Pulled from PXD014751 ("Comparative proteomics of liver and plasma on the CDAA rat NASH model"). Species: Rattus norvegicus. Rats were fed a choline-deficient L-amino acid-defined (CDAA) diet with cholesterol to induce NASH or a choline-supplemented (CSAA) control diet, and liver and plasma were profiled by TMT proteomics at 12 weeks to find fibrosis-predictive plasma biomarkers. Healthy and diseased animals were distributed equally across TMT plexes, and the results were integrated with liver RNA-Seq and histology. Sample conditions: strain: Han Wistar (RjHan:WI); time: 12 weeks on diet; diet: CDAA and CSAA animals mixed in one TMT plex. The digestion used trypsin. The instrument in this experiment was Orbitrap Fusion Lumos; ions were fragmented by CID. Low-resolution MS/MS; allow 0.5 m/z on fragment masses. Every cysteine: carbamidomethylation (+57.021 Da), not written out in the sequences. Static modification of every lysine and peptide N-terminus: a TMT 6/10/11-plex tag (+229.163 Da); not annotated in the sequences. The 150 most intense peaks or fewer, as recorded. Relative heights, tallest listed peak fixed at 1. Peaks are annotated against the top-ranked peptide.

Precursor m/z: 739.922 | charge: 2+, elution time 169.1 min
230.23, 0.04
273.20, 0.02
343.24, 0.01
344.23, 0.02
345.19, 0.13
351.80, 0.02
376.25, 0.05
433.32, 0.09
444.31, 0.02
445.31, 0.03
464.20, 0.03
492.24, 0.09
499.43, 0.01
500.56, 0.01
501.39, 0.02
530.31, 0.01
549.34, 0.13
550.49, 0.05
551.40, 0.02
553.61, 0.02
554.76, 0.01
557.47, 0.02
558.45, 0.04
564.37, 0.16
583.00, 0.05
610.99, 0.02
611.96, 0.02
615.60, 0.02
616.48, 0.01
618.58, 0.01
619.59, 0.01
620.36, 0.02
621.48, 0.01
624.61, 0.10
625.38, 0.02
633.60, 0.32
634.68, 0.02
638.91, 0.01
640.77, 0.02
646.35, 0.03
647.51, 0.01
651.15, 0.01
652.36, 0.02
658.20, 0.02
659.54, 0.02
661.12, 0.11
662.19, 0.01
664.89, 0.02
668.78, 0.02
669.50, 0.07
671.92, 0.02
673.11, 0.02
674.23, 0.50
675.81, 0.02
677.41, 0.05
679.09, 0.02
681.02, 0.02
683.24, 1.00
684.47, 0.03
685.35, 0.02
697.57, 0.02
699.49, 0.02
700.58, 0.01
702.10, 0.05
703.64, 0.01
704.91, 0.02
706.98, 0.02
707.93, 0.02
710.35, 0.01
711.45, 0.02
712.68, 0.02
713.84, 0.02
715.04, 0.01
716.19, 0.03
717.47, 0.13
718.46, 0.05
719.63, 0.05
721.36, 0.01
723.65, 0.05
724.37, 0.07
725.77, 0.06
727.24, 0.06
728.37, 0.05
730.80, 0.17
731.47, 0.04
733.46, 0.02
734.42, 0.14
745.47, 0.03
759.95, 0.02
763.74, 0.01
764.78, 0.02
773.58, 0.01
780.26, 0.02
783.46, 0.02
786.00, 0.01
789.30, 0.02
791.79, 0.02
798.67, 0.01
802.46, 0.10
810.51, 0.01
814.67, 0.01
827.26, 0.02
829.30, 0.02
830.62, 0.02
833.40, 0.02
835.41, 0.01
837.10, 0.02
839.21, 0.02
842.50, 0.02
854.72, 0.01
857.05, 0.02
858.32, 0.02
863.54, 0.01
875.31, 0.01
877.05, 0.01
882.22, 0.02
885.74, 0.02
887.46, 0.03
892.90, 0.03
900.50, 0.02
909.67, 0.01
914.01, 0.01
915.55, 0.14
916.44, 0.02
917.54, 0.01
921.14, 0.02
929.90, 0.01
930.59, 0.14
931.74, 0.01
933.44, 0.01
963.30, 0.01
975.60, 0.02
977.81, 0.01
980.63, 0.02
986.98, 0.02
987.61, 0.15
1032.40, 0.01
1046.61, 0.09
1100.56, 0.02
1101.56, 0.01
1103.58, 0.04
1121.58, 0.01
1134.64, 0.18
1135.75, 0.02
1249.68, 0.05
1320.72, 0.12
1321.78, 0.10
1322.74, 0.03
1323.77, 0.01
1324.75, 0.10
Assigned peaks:
y1 +K	376.25
y2 +G	433.32
y3 +M	564.37
y4 +I	677.41
y5 +G	734.42
y7 +PV	930.59
y8 +G	987.61
y9 +F	1134.64
b1 +D	345.19
b2 +F	492.24
b3 +G	549.34
b4 +P	646.35
b5 +V	745.47
b6 +G	802.46
b7 +I	915.55
b8 +M	1046.61
b9 +G	1103.58
a2	464.20
y5-NH3 or a5	717.47
parent-H2O++	730.80
b3 isotope	550.49
b4 isotope	647.51
b7 isotope	916.44
y7 isotope	931.74
y9 isotope	1135.75
Peptide matches:
#1 DFGPVGIMGK: near certain, 99%
Monoisotopic mass: 1477.8369 Da | Cleavages seen: 9 of 9 | Measured neutral mass: 1477.829 Da | Stretches of unproven order: none